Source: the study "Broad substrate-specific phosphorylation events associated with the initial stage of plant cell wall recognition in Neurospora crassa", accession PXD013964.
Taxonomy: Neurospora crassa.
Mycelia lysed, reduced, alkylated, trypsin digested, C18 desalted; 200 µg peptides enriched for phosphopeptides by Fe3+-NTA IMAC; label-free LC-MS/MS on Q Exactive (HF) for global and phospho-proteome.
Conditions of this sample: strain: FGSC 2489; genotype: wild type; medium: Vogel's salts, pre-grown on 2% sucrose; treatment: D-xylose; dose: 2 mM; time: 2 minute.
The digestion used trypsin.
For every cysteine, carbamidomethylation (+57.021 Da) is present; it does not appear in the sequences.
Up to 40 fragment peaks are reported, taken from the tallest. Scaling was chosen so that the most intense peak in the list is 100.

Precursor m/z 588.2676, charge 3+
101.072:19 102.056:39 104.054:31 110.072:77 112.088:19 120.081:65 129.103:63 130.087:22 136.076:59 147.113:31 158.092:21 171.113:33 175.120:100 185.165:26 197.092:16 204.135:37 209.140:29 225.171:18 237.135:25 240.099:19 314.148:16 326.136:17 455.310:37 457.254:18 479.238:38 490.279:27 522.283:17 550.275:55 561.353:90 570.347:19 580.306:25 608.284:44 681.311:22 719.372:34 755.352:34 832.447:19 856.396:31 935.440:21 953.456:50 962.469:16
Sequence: HVNQAMEPTFSQSMR
Est. probability: 90%
Close rivals: n/a
Mods: none | Chemical formula: C73H115N23O24S2 | Calculated monoisotopic mass: 1761.7927 Da | Mass error: -6.6 ppm | Explained intensity: 55% | Bond coverage: 9 of 14 | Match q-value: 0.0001 | Protein: dynamin GTPase (NCU09808, Q7SDJ3) | Position in protein: 653-667 | Species: Neurospora crassa | Precursor neutral mass: 1761.781 Da
Identified fragments: 175.120 (y1) | 110.072 (H immonium) | 120.081 (F immonium) | 550.275 (b5) | 953.456 (y8) | 608.284 (y5) | 102.056 (E immonium) | 479.238 (b4) | 755.352 (y6) | 856.396 (y7) | 104.054 (M immonium) | 209.140 (a2) | 237.135 (b2) | 681.311 (b6) | 935.440 (y8-H2O) | 158.092 (y1-NH3) | 112.088 (R-NH3 immonium) | 101.072 (Q immonium) | 522.283 (a5) | 314.148 (int(NQA))